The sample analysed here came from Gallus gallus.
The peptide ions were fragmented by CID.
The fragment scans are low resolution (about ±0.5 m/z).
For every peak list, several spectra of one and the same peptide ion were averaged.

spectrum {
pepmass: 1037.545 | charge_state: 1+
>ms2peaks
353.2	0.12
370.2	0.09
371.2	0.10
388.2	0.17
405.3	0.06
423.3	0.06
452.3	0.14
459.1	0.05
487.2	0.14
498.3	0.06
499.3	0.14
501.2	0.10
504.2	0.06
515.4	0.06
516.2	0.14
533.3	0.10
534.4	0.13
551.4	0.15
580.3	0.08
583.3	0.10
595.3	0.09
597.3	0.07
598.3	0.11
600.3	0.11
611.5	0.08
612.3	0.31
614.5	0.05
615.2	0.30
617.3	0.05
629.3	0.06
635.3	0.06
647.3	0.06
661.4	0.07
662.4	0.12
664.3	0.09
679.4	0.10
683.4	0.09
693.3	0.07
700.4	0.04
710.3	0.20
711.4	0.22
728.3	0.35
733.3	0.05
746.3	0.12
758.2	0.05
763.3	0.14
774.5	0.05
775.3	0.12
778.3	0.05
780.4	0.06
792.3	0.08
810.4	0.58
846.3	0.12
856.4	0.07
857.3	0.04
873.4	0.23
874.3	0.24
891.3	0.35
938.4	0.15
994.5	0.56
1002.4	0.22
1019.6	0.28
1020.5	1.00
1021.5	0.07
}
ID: VQMQQLYK
Confidence: 0.99
Elemental formula: C46H76N12O13S
Monoisotopic mass: 1036.5376 Da
Matched intensity: 36%
Marked peaks:
b4 487.2
b5 615.2
y5 679.4
b6-H2O 710.3
b6 728.3
y6 810.4
b7-H2O 873.4
b7 891.3
y7 938.4
prec-NH3 1020.5